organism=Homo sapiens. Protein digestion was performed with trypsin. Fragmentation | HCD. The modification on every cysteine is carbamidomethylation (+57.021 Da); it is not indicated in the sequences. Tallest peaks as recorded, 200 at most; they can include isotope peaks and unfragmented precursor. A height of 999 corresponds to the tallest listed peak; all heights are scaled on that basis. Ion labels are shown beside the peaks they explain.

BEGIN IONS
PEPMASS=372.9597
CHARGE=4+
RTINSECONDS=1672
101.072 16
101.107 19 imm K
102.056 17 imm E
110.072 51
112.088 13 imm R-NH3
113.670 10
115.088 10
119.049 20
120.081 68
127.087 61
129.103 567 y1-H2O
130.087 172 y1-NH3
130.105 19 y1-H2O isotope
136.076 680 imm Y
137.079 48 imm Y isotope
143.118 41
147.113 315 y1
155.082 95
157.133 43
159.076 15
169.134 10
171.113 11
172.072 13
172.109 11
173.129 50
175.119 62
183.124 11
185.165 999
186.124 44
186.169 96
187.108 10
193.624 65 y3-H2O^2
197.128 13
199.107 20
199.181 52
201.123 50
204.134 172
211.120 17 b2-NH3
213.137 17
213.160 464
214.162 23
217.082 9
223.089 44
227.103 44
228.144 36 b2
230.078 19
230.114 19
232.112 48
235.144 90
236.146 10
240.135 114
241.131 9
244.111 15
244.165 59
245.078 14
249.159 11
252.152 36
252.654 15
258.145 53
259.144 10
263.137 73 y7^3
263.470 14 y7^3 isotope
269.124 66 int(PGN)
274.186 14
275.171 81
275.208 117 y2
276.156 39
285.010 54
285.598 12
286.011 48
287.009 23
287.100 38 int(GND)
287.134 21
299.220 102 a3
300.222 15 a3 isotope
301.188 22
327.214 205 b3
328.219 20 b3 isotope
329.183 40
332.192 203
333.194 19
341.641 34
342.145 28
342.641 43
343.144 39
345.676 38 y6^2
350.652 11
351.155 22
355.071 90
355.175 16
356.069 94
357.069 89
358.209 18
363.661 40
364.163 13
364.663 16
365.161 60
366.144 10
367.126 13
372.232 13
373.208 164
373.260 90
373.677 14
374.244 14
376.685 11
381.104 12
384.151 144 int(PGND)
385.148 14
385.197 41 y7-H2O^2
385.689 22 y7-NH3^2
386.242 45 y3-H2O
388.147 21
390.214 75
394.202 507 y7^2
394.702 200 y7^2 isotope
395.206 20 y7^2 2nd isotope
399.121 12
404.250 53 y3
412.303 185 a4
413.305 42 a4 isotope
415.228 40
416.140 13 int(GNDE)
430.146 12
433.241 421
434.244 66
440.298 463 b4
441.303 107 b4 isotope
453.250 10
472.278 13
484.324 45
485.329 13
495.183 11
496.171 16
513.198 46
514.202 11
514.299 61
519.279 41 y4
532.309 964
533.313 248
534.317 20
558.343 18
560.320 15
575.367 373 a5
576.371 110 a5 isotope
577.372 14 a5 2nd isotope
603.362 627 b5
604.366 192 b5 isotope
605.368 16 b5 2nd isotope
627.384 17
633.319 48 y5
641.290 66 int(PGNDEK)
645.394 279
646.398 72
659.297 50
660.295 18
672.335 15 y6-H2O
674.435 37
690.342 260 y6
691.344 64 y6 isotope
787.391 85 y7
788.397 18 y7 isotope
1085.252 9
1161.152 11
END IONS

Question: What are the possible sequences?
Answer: RAVLYVPGNDEKK
Reliability: 99%

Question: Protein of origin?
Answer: Citramalyl-CoA lyase, mitochondrial (CLYBL, Q8N0X4), residues 46 to 58.